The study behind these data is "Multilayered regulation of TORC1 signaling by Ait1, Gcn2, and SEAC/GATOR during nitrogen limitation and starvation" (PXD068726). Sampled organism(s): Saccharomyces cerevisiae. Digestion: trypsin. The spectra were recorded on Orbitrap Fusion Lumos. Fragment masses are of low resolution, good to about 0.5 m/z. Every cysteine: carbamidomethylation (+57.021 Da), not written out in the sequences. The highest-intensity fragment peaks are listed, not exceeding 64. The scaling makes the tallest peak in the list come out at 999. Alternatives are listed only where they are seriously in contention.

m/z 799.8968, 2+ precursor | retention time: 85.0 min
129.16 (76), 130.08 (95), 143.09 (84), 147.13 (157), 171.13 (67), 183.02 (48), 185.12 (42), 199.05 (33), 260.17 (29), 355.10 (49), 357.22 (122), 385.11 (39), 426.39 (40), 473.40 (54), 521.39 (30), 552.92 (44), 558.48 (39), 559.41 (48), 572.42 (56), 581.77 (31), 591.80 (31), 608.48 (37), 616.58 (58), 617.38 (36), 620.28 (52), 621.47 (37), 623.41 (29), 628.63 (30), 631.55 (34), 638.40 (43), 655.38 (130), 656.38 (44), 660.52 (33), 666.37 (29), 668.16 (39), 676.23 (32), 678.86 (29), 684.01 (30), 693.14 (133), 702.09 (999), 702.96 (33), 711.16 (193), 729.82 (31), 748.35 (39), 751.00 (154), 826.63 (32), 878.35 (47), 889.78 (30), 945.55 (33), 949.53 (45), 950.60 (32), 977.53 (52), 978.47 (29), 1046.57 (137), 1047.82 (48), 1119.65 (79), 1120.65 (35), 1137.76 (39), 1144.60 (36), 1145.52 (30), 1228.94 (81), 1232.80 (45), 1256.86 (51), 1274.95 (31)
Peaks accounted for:
| m/z | ion |
|---|---|
| 147.13 | y1+ +K |
| 260.17 | y2+ +I |
| 357.22 | y3+ +P |
| 623.41 | y5+ +VS[+79.9663] |
| 171.13 | b2+ +AV |
| 385.11 | b4+ +IT |
| 655.38 | b6+ +NR |
| 129.16 | y1-H2O+ |
| 130.08 | y1-NH3+ |
| 426.39 | y4-H3PO4+ |
| 638.40 | b6-NH3+ |
| 878.35 | b9-H3PO4+ |
| 977.53 | b10-H3PO4+ |
| 1144.60 | b11-H3PO4+ |
| 143.09 | a2+ |
| 751.00 | precursor-H3PO4++ |
| 656.38 | b6+ isotope |
| 978.47 | b10-H3PO4+ isotope |
| 1145.52 | b11-H3PO4+ isotope |
Sequences that fit:
1. AVITNRPGS[+79.9663]VS[+79.9663]PIK [0.99]
PTMs: phosphorylation on S9 and phosphorylation on S11; Species: Saccharomyces cerevisiae; Precursor neutral mass: 1597.779 Da; Residues whose order the peaks leave open: A1-V2, I3-T4, N5-R6, P7-S9, V10-S11